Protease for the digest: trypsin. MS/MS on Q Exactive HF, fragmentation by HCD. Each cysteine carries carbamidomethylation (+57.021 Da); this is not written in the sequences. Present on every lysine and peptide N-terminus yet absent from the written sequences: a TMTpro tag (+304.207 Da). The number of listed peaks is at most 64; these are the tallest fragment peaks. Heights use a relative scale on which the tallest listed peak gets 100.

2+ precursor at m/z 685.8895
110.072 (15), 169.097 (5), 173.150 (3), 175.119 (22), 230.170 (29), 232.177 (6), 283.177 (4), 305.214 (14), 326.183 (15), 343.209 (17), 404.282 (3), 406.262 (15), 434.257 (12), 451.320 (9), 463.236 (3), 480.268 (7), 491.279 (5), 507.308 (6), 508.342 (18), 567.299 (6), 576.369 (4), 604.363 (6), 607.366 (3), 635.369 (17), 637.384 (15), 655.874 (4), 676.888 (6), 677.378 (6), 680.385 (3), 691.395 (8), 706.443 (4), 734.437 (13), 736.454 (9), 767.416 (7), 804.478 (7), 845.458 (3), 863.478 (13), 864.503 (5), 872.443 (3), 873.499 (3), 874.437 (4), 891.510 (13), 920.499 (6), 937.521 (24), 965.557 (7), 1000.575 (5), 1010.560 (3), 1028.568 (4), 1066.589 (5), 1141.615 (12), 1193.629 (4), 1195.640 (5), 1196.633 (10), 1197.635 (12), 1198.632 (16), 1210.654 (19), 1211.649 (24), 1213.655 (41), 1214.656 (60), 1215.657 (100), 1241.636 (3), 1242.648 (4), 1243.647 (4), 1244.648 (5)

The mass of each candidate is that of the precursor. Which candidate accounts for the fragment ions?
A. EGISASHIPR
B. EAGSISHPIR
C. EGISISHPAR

C, that is, EGISISHPAR. Count the b and y ions that match: 8 for A, 3 for B and 14 for C.

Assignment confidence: very strong, 99%
Assignments: 110.07 [immonium H], 175.12 [y_1], 305.21 [cleaved tag], 326.18 [y_3-NH3], 343.21 [y_3], 406.26 [a_1], 434.26 [b_1], 463.24 [y_4-NH3], 480.27 [y_4], 491.28 [b_2], 567.30 [y_5], 576.37 [a_3], 604.36 [b_3], 676.89 [p-H2O 2+], 677.38 [p-NH3 2+], 680.39 [y_6], 691.40 [b_4], 767.42 [y_7], 804.48 [b_5], 863.48 [y_8-NH3], 873.50 [b_6-H2O], 891.51 [b_6], 920.50 [y_9-NH3], 937.52 [y_9], 1000.58 [a_7], 1010.56 [b_7-H2O], 1028.57 [b_7]